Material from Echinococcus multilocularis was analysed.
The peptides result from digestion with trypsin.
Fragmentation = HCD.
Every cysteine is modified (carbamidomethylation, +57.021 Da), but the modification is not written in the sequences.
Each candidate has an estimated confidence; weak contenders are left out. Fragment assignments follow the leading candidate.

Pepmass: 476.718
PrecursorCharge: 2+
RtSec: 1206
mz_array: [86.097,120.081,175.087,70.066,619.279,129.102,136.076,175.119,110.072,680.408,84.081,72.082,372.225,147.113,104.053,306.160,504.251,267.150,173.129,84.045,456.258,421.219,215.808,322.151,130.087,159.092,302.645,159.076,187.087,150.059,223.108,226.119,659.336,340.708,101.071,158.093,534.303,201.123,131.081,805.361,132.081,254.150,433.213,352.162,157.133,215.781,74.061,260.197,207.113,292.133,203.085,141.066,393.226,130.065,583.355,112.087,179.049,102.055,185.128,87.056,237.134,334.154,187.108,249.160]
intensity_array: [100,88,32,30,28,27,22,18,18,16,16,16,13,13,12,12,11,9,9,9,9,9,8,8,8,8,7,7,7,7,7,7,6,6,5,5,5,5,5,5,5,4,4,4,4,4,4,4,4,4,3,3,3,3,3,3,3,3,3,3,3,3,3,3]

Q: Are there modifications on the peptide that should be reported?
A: None.

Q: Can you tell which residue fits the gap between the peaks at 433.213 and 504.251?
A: The gap is 71.038, which matches alanine (A), residue mass 71.037.

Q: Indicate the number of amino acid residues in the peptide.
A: 8 amino acid residues.

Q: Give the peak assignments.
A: 175.12 = y1; 433.21 = y4; 504.25 = y5; 619.28 = y6; 805.36 = y7; 334.15 = b2; 158.09 = y1-NH3; 306.16 = a2; 87.06 = immonium N; 112.09 = immonium R-NH3; 120.08 = immonium F; 159.09 = immonium W

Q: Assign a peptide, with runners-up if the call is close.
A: FWDANGSR - near certain, 99%

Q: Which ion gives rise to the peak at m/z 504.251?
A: m/z 504.251 corresponds to y5, i.e. the last 5 residues (ANGSR), charge 1+.